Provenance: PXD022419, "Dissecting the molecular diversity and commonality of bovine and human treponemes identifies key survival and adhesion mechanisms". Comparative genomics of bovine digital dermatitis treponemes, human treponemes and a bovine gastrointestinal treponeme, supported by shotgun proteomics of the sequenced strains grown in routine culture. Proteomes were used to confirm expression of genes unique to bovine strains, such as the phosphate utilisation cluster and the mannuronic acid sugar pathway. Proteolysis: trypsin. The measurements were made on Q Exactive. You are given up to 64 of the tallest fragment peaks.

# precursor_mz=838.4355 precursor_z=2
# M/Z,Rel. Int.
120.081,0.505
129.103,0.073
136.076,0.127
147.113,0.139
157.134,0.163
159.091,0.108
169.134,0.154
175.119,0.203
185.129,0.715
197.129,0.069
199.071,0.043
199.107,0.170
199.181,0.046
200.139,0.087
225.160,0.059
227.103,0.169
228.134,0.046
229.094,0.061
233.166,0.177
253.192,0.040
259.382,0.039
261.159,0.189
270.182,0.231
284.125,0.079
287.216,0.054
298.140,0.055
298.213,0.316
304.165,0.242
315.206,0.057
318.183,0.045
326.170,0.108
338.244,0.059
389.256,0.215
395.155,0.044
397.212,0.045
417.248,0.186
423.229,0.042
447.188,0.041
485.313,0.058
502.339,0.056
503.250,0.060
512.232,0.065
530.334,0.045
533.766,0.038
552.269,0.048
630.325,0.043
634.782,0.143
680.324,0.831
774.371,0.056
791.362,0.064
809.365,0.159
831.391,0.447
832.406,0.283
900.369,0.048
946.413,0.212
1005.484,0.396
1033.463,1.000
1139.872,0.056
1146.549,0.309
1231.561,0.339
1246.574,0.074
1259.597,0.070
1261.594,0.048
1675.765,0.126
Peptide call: ALIFPEPVEPADYSK
Assignment confidence: confident
PTMs: none
Monoisotopic mass: 1674.8505 Da
Precursor mass error: +3.6 ppm
Backbone bonds with an ion: 9 of 14
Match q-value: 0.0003
Protein match: Threonine synthase (TPE_0760, S6A352)
Location: 327-341
Interpreted peaks: 120.081 [F immonium], 129.103 [y1-H2O], 136.076 [Y immonium], 147.113 [y1], 157.134 [a2], 185.129 [b2], 284.125 [internal PAD], 298.140 [internal EPA], 298.213 [b3], 326.170 [internal EPV], 397.212 [y3], 447.188 [internal PADY], 503.250 [y9++], 512.232 [y4], 552.269 [internal PEPVE], 680.324 [y6], 791.362 [y7-H2O], 809.365 [y7], 1005.484 [y9], 1231.561 [y11]